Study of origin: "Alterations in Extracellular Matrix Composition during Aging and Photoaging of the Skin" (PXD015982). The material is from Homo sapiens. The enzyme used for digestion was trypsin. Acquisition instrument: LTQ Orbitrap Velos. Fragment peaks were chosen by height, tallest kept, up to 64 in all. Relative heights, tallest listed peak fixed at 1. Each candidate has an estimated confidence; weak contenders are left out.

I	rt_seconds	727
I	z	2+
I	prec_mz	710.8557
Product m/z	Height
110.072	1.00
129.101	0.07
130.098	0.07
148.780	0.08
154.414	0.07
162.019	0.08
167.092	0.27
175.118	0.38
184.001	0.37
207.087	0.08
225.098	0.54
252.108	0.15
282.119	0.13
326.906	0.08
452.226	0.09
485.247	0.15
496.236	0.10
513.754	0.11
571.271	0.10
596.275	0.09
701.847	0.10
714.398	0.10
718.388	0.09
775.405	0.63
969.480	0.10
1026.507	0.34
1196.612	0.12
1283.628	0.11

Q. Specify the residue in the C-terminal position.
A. Arginine, R.

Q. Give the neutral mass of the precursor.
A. 1419.697 Da = 2 × (m/z − 1.00728).

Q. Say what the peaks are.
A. immonium H 110.072; y1 175.118; b2-H2O 207.087; b2 225.098; internal-GH[Carbamidomethyl] 252.108; b3 282.119; b5 452.226; y9++ 485.247; y10++ 513.754; precursor-H2O++ 701.847; y7 718.388; y8 775.405; y9 969.480; y10 1026.507; y12 1196.612; y13 1283.628

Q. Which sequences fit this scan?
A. {"HSGIGH[Carbamidomethyl]GQASSAVR": 0.90}

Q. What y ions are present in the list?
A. y1, y7, y8, y9, y10, y12 and y13.